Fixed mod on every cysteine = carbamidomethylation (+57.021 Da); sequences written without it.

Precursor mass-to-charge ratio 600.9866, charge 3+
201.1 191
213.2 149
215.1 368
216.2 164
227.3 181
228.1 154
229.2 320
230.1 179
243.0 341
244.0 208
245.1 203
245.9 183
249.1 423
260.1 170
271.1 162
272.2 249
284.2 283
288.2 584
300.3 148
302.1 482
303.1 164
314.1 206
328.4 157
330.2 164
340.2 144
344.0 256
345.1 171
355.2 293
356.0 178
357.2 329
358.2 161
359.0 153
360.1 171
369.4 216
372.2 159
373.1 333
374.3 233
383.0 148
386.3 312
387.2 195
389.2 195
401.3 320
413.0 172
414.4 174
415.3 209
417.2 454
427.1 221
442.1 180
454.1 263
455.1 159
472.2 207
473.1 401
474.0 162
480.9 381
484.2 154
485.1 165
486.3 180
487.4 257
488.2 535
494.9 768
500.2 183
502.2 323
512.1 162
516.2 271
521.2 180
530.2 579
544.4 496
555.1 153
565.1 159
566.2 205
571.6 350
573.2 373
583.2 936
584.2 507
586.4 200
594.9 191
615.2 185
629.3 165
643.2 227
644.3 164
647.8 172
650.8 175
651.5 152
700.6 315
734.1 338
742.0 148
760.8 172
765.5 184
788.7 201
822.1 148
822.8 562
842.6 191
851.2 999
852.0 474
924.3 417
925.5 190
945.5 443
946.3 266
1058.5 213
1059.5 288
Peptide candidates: {"VGDEVEIIGLQEENKK isolated at M+1": "strong, 90%"}
Chemical formula: C77H130N20O29
Monoisotopic mass: 1798.9313 Da
Matched intensity: 20%
Bonds covered: 9 of 15
Annotation: 272.2 is b(3) | 389.2 is y(3) | 401.3 is b(4) | 473.1 is y(8)²⁺ | 500.2 is b(5) | 530.2 is y(9)²⁺ | 586.4 is y(10)²⁺ | 594.9 is prec-H2O³⁺ | 629.3 is b(6) | 650.8 is y(11)²⁺ | 700.6 is y(12)²⁺ | 822.8 is y(14)²⁺ | 851.2 is y(15)²⁺ | 945.5 is y(8) | 946.3 is y(8) M+1 | 1058.5 is y(9)

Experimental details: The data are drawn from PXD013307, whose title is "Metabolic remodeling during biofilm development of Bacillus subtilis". Sample from Bacillus subtilis subsp. subtilis NCIB 3610 = ATCC 6051 = DSM 10. Proteolysis was carried out with trypsin. Fragmentation method: HCD. Expect fragment mass errors of up to 0.5 m/z.